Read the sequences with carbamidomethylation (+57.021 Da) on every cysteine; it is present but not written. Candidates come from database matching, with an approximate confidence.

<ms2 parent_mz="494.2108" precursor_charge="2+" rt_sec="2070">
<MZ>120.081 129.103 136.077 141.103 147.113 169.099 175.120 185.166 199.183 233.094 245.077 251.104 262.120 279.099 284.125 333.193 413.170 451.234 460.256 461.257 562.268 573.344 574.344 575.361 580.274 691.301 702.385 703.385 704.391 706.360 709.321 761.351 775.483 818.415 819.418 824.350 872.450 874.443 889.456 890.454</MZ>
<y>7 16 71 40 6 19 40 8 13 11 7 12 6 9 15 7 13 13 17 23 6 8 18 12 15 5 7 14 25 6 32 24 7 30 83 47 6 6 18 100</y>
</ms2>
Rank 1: YDEEFQ(+0.98)R
P(correct): 98%
Other candidates: none close
Mods: deamidation on Q6
Calculated mass: 986.3981 Da
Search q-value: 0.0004
Taxon: Homo sapiens
Residues whose order the peaks leave open: F5-Q6
Fragment ions: 175.120 is y1; 451.234 is y3; 580.274 is y4; 709.321 is y5; 824.350 is y6; 279.099 is b2; 562.268 is y4-H2O; 251.104 is a2; 120.081 is imm(F); 136.077 is imm(Y)

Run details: Organism: Homo sapiens. Experimental condition: strain: RKO; material: cell lysate; health: colorectal cancer; treatment: glyceraldehyde 3-phosphate. The peptides come from proteins digested with trypsin. Precursors were fragmented using HCD; instrument: Orbitrap Fusion Lumos.